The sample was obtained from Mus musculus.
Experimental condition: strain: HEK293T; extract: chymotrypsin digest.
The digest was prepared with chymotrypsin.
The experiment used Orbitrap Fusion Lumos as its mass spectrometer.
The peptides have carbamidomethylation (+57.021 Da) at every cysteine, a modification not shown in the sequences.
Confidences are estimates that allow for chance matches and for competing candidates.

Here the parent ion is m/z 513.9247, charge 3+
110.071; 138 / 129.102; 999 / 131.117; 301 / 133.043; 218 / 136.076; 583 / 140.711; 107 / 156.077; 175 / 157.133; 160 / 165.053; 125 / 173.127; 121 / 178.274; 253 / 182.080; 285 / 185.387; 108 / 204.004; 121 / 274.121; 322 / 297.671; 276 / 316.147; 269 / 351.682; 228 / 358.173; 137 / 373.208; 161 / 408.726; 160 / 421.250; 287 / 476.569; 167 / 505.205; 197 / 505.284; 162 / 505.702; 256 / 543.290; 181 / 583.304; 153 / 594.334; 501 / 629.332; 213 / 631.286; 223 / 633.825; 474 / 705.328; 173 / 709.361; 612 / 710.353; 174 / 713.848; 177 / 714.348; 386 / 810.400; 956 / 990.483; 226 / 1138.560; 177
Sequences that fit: {"LCKNDVTDGRAKY": "99%"}
Precursor error: +0.7 ppm | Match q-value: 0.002 | Protein match: E3 SUMO-protein ligase RanBP2 (Ranbp2, Q9ERU9) | Location: 104-116 | Organism: Mus musculus | Observed mass: 1538.752 Da
Fragment assignments: y7+ (810.40), y6+ (709.36), Imm-Y (136.08), y5+ (594.33), y11++ (633.83), b2+ (274.12), y1+ (182.08), y5++ (297.67), b5++ (316.15), b5+ (631.29), Imm-C(cam) (133.04), y12++ (713.85), y10+ (1138.56), y12-NH3++ (705.33), int. KND (358.17)